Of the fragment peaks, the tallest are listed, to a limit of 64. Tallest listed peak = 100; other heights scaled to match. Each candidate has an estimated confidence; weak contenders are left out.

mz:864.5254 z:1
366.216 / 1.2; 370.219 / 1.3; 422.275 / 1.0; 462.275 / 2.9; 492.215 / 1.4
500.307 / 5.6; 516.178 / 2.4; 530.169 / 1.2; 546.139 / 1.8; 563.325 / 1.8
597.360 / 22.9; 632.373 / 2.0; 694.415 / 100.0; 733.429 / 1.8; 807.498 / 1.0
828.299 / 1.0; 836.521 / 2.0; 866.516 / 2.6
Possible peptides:
* GLPPPGLTI (confidence 80%)
* LGPPPGLLT (confidence 15%)
Observed mass: 863.518 Da
Assigned peaks under the best match: 462.28 b5; 500.31 y5; 563.33 int PPPGLT; 597.36 y6; 632.37 b7; 694.42 y7; 733.43 b8; 807.50 y8

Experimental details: This one is from Homo sapiens. Experimental condition: material: pancreatic islets; clinical group: non-diabetic donor; treatment: none (untreated); extract: HLA class I-bound peptides (W6/32 immunoprecipitation). No protease step here; the peptides were measured undigested. Instrument for these spectra: timsTOF SCP.